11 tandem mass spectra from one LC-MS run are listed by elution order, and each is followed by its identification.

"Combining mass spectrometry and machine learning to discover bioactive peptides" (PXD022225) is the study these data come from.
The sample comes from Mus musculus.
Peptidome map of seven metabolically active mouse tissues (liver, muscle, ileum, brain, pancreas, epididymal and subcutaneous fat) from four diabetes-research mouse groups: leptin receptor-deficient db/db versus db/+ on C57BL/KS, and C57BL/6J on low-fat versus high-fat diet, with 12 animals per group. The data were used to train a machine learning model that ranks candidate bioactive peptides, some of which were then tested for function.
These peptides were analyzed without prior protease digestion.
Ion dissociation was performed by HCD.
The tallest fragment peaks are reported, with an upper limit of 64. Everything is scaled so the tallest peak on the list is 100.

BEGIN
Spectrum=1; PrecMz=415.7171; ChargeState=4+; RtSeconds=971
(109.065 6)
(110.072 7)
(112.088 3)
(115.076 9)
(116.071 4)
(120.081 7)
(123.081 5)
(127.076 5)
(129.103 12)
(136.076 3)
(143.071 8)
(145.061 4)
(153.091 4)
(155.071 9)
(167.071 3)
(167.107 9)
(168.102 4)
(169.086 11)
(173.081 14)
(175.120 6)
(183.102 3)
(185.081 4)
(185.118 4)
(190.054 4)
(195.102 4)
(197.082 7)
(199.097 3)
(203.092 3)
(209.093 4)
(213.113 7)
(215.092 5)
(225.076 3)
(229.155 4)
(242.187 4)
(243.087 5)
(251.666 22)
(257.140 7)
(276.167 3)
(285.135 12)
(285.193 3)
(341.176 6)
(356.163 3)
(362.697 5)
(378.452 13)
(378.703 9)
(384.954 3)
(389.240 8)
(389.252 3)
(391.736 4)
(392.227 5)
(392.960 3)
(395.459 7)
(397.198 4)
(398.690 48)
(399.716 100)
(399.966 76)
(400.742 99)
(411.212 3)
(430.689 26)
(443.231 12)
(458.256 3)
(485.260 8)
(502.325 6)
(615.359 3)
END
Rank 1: (ac)-M(ox)QRRDDPASRLTR 0.99
PTMs: acetylation on the N-terminus and oxidation on M1
Intensity explained: 48%
Protein's organism: Mus musculus
Residues the ladder does not order: Q2-D5, P7-R10
Identified fragments: [(399.716, "precursor-CH4SO++++"), (400.742, "y7++"), (399.966, "precursor-CH4SO++++ 13C"), (430.689, "b6++"), (175.120, "y1"), (392.227, "y7-NH3++"), (391.736, "y7-H2O++"), (190.054, "b1"), (389.252, "y3"), (411.212, "precursor-H2O++++"), (458.256, "y8++"), (615.359, "y5-NH3"), (276.167, "y2"), (112.088, "R-NH3 immonium")]

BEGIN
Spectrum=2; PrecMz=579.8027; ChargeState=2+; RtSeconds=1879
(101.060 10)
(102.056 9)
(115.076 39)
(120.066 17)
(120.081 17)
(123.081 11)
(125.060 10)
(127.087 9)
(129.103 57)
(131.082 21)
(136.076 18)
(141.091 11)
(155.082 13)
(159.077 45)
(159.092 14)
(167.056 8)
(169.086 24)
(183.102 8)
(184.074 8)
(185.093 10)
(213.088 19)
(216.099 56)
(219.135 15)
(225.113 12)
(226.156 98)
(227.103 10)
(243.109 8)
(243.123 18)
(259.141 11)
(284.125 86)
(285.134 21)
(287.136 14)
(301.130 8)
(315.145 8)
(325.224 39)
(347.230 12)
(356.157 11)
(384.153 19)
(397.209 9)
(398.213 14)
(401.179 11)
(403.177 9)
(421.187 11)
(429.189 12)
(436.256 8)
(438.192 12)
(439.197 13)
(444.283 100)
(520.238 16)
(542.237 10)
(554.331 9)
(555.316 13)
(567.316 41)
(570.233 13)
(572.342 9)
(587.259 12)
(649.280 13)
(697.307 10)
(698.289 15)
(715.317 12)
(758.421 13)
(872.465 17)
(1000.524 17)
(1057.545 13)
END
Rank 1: TGGANWQPKVT 0.99
PTMs: none
Intensity explained: 44%
Protein's organism: Mus musculus
Residues the ladder does not order: none
Identified fragments: [(444.283, "y4"), (216.099, "b3"), (159.077, "b2"), (325.224, "PKV internal"), (131.082, "a2"), (384.153, "b5-NH3"), (872.465, "y7"), (1000.524, "y9"), (120.066, "y1"), (698.289, "b7-NH3"), (219.135, "y2"), (287.136, "b4"), (159.092, "W immonium"), (758.421, "y6"), (1057.545, "y10"), (555.316, "y5-NH3"), (570.233, "b6-NH3"), (429.189, "NWQ internal"), (347.230, "y3"), (715.317, "b7"), (587.259, "b6"), (259.141, "a4"), (401.179, "b5"), (697.307, "b7-H2O"), (572.342, "y5"), (102.056, "y1-H2O"), (554.331, "y5-H2O"), (243.109, "GAN internal")]

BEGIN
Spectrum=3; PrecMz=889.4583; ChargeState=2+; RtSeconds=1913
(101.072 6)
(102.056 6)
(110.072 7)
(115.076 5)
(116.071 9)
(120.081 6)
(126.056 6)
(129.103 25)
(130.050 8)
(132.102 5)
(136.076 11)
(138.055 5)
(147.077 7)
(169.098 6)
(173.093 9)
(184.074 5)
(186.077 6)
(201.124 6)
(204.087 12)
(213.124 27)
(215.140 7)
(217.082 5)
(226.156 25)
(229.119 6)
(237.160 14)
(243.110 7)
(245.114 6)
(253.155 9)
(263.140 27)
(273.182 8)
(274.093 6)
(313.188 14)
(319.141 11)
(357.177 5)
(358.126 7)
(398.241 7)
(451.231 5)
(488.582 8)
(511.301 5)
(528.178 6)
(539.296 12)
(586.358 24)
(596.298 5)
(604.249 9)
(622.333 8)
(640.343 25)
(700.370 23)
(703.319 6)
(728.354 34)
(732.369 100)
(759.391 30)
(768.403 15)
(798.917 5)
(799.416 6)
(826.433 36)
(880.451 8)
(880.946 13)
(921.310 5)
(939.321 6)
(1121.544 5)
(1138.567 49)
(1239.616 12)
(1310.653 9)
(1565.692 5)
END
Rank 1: AGNPKATPPQIVNGNHY 0.99
PTMs: none
Intensity explained: 30%
Protein's organism: Mus musculus
Residues the ladder does not order: A1-N3, P4-K5, P8-I11, N13-N15
Identified fragments: [(1138.567, "y10"), (640.343, "b7"), (768.403, "y14++"), (880.946, "precursor-NH3++"), (539.296, "b6"), (1239.616, "y11"), (136.076, "Y immonium"), (319.141, "y2"), (1310.653, "y12"), (604.249, "y5"), (880.451, "precursor-H2O++"), (622.333, "b7-H2O"), (398.241, "PKAT internal"), (110.072, "H immonium"), (243.110, "b3"), (703.319, "y6"), (799.416, "b16++ 13C"), (101.072, "a2"), (1121.544, "y10-NH3"), (798.917, "b16++"), (511.301, "a6"), (451.231, "b5-NH3")]

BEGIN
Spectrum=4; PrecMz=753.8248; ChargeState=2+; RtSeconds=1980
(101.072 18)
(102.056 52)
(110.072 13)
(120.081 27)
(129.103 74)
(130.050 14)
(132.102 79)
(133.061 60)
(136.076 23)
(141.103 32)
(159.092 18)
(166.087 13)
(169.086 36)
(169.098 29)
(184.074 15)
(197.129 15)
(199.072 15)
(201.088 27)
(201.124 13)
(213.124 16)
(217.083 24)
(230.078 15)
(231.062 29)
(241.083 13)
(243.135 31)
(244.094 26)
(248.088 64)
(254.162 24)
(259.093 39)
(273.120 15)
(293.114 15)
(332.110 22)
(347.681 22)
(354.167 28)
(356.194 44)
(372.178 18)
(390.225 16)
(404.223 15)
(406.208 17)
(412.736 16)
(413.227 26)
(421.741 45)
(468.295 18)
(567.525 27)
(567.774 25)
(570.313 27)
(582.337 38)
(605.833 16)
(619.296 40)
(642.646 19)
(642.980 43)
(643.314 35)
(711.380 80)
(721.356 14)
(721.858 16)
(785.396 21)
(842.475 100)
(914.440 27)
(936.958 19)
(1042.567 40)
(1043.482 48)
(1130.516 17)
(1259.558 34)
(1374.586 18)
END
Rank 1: WLREAEEESEDN 0.99
PTMs: none
Intensity explained: 22%
Protein's organism: Mus musculus
Residues the ladder does not order: W1-E6
Identified fragments: [(248.088, "y2"), (133.061, "y1"), (102.056, "E immonium"), (1043.482, "b8"), (1259.558, "b10"), (231.062, "y2-NH3"), (914.440, "b7"), (785.396, "b6"), (1374.586, "b11"), (159.092, "W immonium"), (1130.516, "b9"), (230.078, "y2-H2O")]

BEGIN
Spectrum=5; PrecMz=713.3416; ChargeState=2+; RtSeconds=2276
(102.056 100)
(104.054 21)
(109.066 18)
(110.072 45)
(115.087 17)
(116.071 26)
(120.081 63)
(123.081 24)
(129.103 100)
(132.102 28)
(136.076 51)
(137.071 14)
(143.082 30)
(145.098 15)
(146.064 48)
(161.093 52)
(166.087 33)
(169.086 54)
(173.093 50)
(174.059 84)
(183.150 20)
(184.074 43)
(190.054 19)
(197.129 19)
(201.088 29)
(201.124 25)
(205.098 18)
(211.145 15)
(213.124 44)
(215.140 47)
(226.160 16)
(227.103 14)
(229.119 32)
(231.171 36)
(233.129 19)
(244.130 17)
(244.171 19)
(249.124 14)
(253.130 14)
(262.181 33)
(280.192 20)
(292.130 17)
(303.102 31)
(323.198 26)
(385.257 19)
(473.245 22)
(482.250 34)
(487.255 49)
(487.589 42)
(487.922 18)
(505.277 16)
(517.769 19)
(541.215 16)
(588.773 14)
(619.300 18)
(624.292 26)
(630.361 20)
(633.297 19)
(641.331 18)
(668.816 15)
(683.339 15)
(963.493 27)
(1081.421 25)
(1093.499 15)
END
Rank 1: (ac)-MEPLHKDAETAAA 0.90
PTMs: acetylation on the N-terminus
Intensity explained: 26%
Protein's organism: Mus musculus
Residues the ladder does not order: P3-E9, T10-A11
Identified fragments: [(102.056, "E immonium"), (174.059, "b1"), (161.093, "y2"), (146.064, "a1"), (110.072, "H immonium"), (303.102, "b2"), (143.082, "y2-H2O"), (624.292, "b11-H2O++"), (104.054, "M immonium"), (633.297, "b11++"), (668.816, "b12++"), (1093.499, "b9"), (588.773, "b10-H2O++")]

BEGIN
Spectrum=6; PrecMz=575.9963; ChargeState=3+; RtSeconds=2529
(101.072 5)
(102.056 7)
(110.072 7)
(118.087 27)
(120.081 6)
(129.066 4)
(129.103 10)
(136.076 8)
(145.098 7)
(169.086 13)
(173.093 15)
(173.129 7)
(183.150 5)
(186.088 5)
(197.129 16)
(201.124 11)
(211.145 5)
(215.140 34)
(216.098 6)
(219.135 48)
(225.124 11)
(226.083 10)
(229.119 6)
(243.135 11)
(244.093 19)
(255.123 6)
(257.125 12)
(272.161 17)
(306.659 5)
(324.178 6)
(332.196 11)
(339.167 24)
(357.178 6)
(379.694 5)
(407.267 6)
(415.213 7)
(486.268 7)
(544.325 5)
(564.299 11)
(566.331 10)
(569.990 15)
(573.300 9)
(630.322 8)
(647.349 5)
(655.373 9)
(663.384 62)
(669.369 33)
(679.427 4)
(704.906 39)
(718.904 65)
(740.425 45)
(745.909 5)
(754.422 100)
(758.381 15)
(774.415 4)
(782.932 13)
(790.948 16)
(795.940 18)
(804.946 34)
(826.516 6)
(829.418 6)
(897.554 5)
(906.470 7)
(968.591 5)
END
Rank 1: RESLSGQAAARPLVATV 0.99
PTMs: none
Intensity explained: 54%
Protein's organism: Mus musculus
Residues the ladder does not order: R1-L4, A10-R11, P12-L13
Identified fragments: [(754.422, "b15++"), (718.904, "b14++"), (219.135, "y2"), (804.946, "b16++"), (669.369, "b13++"), (118.087, "y1"), (795.940, "b16-H2O++"), (272.161, "y3-H2O"), (569.990, "precursor-H2O+++"), (758.381, "b7"), (173.093, "AT internal"), (257.125, "GQA internal"), (201.124, "y2-H2O"), (564.299, "b11++"), (573.300, "b5"), (630.322, "b6"), (415.213, "b8++"), (102.056, "E immonium"), (145.098, "AT-CO internal"), (486.268, "b4"), (829.418, "b8"), (826.516, "y8"), (211.145, "PL internal"), (897.554, "y9"), (745.909, "b15-NH3++"), (186.088, "GQ internal"), (379.694, "b7++"), (968.591, "y10"), (101.072, "Q immonium"), (306.659, "b6-H2O++"), (183.150, "PL-CO internal")]

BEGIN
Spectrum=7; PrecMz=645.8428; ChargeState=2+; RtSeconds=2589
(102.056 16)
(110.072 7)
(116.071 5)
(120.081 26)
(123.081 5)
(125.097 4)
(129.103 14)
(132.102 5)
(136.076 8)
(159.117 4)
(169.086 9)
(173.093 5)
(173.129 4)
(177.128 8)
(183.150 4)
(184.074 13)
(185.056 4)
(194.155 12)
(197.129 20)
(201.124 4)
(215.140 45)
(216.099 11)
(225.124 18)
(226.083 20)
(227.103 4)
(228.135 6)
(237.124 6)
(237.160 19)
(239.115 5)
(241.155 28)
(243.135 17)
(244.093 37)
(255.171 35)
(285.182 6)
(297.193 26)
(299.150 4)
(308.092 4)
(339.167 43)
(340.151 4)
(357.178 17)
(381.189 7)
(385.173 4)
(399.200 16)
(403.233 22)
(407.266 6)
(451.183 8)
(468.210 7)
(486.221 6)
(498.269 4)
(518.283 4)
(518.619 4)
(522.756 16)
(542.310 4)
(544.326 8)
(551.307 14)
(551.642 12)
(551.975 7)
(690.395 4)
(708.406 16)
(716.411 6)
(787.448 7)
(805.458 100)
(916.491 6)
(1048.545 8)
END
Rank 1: ELNEPPLVHTAA 0.99
PTMs: none
Intensity explained: 57%
Protein's organism: Mus musculus
Residues the ladder does not order: E1-L2, P6-L7, H9-A12
Identified fragments: [(805.458, "y8"), (215.140, "a2"), (339.167, "b3-H2O"), (244.093, "NE internal"), (403.233, "y8++"), (226.083, "NE-H2O internal"), (225.124, "b2-H2O"), (243.135, "b2"), (357.178, "b3"), (708.406, "y7"), (399.200, "y4"), (102.056, "a1"), (216.099, "NE-CO internal"), (1048.545, "y10"), (544.326, "PPLVH internal"), (381.189, "y4-H2O"), (787.448, "y8-H2O"), (110.072, "H immonium"), (468.210, "b4-H2O"), (407.266, "PPLV internal"), (228.135, "LN internal"), (916.491, "y9-H2O"), (486.221, "b4"), (239.115, "HT internal"), (173.093, "TA internal"), (227.103, "EP internal"), (340.151, "b3-NH3"), (690.395, "y7-H2O"), (498.269, "y5")]

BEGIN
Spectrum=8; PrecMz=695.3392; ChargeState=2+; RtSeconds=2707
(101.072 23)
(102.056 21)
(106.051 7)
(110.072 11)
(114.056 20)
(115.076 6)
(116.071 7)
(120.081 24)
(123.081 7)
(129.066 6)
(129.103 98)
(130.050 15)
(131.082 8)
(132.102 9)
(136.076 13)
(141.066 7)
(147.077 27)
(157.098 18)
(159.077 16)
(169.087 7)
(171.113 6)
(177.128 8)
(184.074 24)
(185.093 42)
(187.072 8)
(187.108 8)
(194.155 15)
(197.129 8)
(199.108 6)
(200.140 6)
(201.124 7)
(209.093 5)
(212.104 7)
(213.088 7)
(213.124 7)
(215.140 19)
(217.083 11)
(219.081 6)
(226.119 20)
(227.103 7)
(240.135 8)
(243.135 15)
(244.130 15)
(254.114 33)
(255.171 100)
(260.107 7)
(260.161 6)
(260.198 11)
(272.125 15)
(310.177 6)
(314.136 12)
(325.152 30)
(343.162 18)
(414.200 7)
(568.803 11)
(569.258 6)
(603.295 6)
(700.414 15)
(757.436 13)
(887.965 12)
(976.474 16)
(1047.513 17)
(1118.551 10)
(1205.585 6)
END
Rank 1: (ac)-AASAASSEHFEKL 0.99
PTMs: acetylation on the N-terminus
Intensity explained: 34%
Protein's organism: Mus musculus
Residues the ladder does not order: S6-E11
Identified fragments: [(185.093, "b2"), (254.114, "b3-H2O"), (325.152, "b4-H2O"), (120.081, "F immonium"), (102.056, "E immonium"), (114.056, "b1"), (157.098, "a2"), (343.162, "b4"), (1047.513, "y9"), (976.474, "y8"), (272.125, "b3"), (244.130, "a3"), (260.198, "y2"), (110.072, "H immonium"), (1118.551, "y10"), (132.102, "y1"), (414.200, "b5"), (603.295, "y11++"), (1205.585, "y11")]

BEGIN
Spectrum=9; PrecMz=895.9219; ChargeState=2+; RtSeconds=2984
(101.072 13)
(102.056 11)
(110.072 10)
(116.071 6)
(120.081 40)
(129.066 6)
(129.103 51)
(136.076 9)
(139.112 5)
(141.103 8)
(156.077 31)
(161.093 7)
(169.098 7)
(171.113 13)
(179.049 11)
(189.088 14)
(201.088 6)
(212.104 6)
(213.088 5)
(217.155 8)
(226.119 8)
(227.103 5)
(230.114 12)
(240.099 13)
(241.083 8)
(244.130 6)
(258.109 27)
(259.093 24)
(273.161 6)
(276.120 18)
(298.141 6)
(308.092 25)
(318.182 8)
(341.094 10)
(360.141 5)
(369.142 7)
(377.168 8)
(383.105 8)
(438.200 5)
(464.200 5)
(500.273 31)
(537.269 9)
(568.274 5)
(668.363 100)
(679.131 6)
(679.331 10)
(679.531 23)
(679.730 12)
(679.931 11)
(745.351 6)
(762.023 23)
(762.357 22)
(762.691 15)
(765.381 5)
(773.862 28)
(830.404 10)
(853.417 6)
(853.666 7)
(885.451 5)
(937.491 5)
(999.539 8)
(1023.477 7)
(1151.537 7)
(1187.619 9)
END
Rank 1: VAFPAENGVQNAESTQE 0.90
PTMs: none
Intensity explained: 21%
Protein's organism: Mus musculus
Residues the ladder does not order: V1-A2, P4-V9, Q10-E13, Q16-E17
Identified fragments: [(120.081, "F immonium"), (258.109, "y2-H2O"), (259.093, "y2-NH3"), (276.120, "y2"), (171.113, "b2"), (101.072, "Q immonium"), (102.056, "E immonium"), (318.182, "b3"), (377.168, "y3"), (464.200, "y4"), (360.141, "y3-NH3"), (885.451, "b9")]

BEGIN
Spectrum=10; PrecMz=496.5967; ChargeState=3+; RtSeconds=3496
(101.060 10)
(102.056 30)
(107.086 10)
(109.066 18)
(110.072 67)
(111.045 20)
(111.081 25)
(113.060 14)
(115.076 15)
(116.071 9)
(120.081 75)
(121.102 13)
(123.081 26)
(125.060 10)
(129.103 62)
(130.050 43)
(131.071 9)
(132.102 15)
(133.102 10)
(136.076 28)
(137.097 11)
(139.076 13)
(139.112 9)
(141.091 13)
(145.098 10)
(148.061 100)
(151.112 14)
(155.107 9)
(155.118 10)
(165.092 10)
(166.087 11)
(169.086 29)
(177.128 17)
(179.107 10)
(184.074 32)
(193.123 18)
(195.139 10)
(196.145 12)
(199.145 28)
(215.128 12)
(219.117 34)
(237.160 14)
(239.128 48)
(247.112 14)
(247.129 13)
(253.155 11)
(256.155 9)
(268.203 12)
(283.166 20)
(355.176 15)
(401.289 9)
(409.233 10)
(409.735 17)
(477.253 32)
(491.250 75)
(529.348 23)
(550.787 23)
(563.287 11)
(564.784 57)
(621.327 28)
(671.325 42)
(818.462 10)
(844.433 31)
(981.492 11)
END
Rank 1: ERPVFTNHFLVE 0.90
PTMs: none
Intensity explained: 36%
Protein's organism: Mus musculus
Residues the ladder does not order: E1-N7
Identified fragments: [(148.061, "y1"), (491.250, "b8++"), (120.081, "F immonium"), (110.072, "H immonium"), (564.784, "b9++"), (130.050, "y1-H2O"), (844.433, "b7"), (102.056, "a1"), (621.327, "b10++"), (247.129, "y2"), (981.492, "b8")]

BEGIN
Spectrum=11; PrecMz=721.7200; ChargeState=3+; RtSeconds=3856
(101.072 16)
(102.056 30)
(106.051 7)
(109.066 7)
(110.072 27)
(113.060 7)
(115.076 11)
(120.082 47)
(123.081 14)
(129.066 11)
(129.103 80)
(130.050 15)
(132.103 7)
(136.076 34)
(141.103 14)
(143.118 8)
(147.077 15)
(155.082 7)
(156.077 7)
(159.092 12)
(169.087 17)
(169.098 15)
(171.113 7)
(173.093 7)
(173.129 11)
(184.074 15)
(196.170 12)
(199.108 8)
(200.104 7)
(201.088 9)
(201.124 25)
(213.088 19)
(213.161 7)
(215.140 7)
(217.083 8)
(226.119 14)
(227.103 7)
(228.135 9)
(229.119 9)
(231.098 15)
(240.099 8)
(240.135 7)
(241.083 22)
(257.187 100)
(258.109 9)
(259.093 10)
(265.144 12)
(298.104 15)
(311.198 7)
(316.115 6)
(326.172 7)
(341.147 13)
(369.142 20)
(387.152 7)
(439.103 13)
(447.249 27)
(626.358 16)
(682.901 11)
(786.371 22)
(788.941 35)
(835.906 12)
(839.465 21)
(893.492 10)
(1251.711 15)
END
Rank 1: EEGAVTPDLPGLEKVQVRPE 0.90
PTMs: none
Intensity explained: 29%
Protein's organism: Mus musculus
Residues the ladder does not order: P7-D8, P10-E20
Identified fragments: [(788.941, "y14++"), (102.056, "a1"), (241.083, "b2-H2O"), (839.465, "y15++"), (369.142, "b4-H2O"), (626.358, "y11++"), (101.072, "Q immonium"), (130.050, "y1-H2O"), (298.104, "b3-H2O"), (1251.711, "y11"), (231.098, "a2"), (682.901, "y12++"), (259.093, "b2"), (258.109, "EGA internal"), (228.135, "GAV internal"), (240.099, "EGA-H2O internal"), (326.172, "PDL internal"), (387.152, "b4"), (227.103, "y2-H2O"), (316.115, "b3")]